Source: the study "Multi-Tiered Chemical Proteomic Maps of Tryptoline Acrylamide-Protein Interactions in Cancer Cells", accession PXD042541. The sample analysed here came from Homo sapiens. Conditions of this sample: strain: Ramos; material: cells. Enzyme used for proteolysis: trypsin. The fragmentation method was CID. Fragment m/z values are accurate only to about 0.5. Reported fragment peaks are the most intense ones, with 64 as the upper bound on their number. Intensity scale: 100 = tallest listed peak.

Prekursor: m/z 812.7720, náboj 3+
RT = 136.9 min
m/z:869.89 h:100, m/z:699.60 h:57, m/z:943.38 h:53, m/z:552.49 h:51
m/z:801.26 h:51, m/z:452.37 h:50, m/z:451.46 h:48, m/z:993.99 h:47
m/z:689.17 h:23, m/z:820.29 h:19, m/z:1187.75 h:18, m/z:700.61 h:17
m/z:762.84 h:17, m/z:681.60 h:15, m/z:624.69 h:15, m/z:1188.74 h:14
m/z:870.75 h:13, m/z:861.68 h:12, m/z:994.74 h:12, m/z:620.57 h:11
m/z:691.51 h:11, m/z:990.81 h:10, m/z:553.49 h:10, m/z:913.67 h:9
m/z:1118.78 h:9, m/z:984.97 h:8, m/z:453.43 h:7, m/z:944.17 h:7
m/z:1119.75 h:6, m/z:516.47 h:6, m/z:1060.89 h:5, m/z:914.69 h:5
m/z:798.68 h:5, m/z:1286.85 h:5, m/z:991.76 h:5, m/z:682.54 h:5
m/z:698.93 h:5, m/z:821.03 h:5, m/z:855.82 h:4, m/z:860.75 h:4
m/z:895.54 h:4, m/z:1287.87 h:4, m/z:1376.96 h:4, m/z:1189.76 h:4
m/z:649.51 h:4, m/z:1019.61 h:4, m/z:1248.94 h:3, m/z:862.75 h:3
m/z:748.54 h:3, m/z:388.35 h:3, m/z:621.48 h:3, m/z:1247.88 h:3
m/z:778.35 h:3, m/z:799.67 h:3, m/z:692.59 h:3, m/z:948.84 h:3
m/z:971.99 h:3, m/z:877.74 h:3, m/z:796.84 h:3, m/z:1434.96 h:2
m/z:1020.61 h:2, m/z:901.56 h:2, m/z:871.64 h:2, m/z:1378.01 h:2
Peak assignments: y(1) +K[TMTpro] = 451.46 | y(2) +T = 552.49 | y(3) +F = 699.60 | y(4) +V = 798.68 | y(5) +D = 913.67 | y(6) +F = 1060.89 | b(1) +[TMTpro]-F = 452.37 | b(3) +PA = 620.57 | b(4) +A = 691.51 | b(5) +G = 748.54 | b(6) +L = 861.68 | b(7) +E = 990.81 | b(8) +Q = 1118.78 | b(9) +E = 1247.88 | b(9)(2+) = 624.69 | b(10) +E = 1376.96 | b(10)(2+) = 689.17 | b(11)(2+) +F = 762.84 | b(12)(2+) +D = 820.29 | b(13)(2+) +V = 869.89 | b(14)(2+) +F = 943.38 | b(15)(2+) +T = 993.99 | y(3)-18 = 681.60 | b(1)+i = 453.43 | y(2)+i = 553.49 | b(3)+i = 621.48 | b(4)+i = 692.59 | y(3)+i = 700.61 | y(4)+i = 799.67 | b(6)+i = 862.75 | y(5)+i = 914.69 | b(7)+i = 991.76 | b(8)+i = 1119.75 | b(10)+i = 1378.01
Best hit: [TMTpro]-FPAAGLEQEEFDVFTK[TMTpro] (0.99)
Share of listed intensity explained: 76%
Precursor neutral mass: 2435.294 Da